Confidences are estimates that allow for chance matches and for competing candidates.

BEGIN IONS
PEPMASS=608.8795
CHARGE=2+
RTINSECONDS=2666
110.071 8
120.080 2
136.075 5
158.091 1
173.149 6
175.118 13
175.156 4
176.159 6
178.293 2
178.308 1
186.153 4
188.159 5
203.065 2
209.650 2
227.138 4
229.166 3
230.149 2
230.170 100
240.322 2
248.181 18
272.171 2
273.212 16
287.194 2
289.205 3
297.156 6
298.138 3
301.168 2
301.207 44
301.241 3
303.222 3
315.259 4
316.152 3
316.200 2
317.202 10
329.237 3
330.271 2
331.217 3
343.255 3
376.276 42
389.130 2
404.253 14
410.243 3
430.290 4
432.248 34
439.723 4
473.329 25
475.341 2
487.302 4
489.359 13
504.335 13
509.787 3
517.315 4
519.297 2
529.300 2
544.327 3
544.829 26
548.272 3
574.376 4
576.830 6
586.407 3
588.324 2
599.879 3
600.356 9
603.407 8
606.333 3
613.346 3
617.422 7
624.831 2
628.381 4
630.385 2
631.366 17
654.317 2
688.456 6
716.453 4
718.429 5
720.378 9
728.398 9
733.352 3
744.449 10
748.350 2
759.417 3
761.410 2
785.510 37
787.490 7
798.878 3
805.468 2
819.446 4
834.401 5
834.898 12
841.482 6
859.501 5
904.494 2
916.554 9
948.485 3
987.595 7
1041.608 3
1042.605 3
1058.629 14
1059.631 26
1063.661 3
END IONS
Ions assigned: 230.170 is intact tag, 273.212 is a1, 297.156 is internal-PAQ, 301.207 is b1, 376.276 is y1, 404.253 is a2, 410.243 is internal-PAQL, 432.248 is b2, 489.359 is y2, 529.300 is b3, 599.879 is precursor-H2O^2+, 617.422 is y3, 688.456 is y4, 728.398 is b5, 785.510 is y5, 841.482 is b6, 916.554 is y6
Leading candidate: (+229.16)-AMPAQLK(+229.16)
Probability correct: 0.99
Formula: C49[13C]8H99N11[15N]2O13S
Calculated monoisotopic mass: 1215.7415 Da
Precursor error: +2.4 ppm
Explained intensity: 45%
Bond coverage: 6 of 6
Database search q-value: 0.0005
Protein match: Non-structural maintenance of chromosomes element 4 (Nsmce4a, G3XA30)
Protein's organism: Mus musculus
Measured neutral mass: 1215.744 Da
Stretches of unproven order: none

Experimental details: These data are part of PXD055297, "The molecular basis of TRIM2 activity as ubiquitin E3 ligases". Species in the dataset: Homo sapiens and Mus musculus. Conditions of this sample: method: TMT isobaric labelling, high pH reversed-phase fractionation, nanoLC-MS/MS DDA; fraction: fraction 3. Digestion protease: trypsin. Fragmentation = HCD.